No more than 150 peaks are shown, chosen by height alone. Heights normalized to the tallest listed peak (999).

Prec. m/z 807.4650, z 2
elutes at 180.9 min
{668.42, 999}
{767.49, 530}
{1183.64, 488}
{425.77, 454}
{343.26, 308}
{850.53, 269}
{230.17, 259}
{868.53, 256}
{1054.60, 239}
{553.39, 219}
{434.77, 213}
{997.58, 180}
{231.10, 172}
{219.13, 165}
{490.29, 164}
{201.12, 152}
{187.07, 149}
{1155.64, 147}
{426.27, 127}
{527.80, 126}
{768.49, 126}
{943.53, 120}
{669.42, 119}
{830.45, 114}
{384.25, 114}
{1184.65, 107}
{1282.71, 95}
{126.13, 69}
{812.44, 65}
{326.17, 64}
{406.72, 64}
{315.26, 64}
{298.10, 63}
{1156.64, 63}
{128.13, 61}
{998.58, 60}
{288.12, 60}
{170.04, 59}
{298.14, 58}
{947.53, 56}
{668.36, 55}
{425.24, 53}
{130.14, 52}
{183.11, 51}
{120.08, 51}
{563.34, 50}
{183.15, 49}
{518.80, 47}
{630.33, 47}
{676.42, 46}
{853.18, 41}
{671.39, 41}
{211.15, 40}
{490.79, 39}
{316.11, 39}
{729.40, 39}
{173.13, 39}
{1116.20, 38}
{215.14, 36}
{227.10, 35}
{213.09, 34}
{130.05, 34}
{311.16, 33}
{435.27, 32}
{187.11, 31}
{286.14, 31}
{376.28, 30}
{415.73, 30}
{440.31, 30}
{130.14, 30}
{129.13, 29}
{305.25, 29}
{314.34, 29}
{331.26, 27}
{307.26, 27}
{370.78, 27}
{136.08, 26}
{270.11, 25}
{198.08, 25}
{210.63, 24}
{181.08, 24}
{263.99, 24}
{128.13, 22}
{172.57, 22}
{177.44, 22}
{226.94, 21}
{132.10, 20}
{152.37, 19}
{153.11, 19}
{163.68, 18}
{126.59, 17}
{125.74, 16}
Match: (tmt)-LPIDVTEGEVISL, 0.99
Calculated monoisotopic mass: 1612.9126 Da | Precursor mass error: +1.7 ppm | Explained intensity: 66% | Cleavages seen: 12 of 12 | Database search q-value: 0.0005 | Measured neutral mass: 1612.915 Da | Peptide ends: one end was not made by the enzyme | Residues whose order the peaks leave open: none
Peak labels: 126.13 tag reporter; 128.13 tag reporter; 128.13 tag reporter; 129.13 tag reporter; 130.14 tag reporter; 130.14 tag reporter; 132.10 y1; 183.15 int(PI-28); 187.07 int(EG); 201.12 y2-18; 211.15 int(PI); 213.09 int(TE-18); 219.13 y2; 230.17 intact tag; 231.10 int(TE); 270.11 int(TEG-18); 286.14 int(GEV); 288.12 int(TEG); 298.10 int(EGE-18); 315.26 a1; 316.11 int(EGE); 326.17 int(PID); 343.26 b1; 425.24 int(PIDV); 440.31 b2; 553.39 b3; 668.42 b4; 669.42 b4+i; 767.49 b5; 768.49 b5+i; 850.53 b6-18; 868.53 b6; 997.58 b7; 998.58 b7+i; 1054.60 b8; 1155.64 a9; 1156.64 a9+i; 1183.64 b9; 1184.65 b9+i; 1282.71 b10

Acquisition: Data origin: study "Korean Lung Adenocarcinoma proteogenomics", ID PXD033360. The biological source of the sample is Homo sapiens. Proteolysis: trypsin. Note that the data were acquired on Q Exactive with HCD fragmentation.